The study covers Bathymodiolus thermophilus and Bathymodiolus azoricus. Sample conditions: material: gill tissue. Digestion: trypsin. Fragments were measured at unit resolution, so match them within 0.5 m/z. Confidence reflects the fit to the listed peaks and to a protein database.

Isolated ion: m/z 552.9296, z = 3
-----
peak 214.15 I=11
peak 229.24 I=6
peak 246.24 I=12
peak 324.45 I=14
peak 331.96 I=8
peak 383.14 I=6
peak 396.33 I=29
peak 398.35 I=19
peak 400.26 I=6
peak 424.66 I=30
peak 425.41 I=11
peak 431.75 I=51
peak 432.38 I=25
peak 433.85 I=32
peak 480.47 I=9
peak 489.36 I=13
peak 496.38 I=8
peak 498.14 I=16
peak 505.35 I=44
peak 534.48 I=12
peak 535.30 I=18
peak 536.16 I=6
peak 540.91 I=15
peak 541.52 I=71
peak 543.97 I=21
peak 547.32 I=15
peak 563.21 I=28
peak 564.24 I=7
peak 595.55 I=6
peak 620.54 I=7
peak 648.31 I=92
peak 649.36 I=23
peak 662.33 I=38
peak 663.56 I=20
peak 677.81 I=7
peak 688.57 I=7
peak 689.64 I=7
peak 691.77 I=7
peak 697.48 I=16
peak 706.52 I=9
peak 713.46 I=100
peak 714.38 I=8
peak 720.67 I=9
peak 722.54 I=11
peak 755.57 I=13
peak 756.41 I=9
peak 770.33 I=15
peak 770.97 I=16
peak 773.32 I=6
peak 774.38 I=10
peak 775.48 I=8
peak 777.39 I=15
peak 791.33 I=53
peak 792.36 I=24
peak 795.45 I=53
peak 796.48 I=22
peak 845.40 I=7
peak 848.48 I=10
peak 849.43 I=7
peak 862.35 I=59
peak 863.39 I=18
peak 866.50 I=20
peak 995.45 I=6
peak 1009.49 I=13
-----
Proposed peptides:
#1 VNADYVEAFTN[+0.9840]GEVK | 0.98
Modified residues: deamidation on N11
Molecular formula: C73H109N17O27
Theoretical neutral mass: 1655.7679 Da
Bond coverage: 8 of 14
Observed mass: 1655.767 Da
Residues the ladder does not order: V1-N2, A3-D4, T10-E13, V14-K15
What each peak is: 246.24 y2; 648.31 y6; 795.45 y7; 398.35 y7++; 866.50 y8; 433.85 y8++; 995.45 y9; 498.14 y9++; 722.54 y13++; 214.15 b2; 400.26 b4; 563.21 b5; 662.33 b6; 791.33 b7; 396.33 b7++; 862.35 b8; 431.75 b8++; 1009.49 b9; 505.35 b9++; 706.52 b13++; 229.24 y2-NH3; 777.39 y7-H2O; 489.36 y9-H2O++; 677.81 y12-H2O++; 713.46 y13-H2O++; 383.14 b4-NH3; 773.32 b7-H2O; 845.40 b8-NH3; 496.38 b9-H2O++; 697.48 b13-H2O++; 564.24 b5 13C; 649.36 y6 13C; 792.36 b7 13C; 796.48 y7 13C; 863.39 b8 13C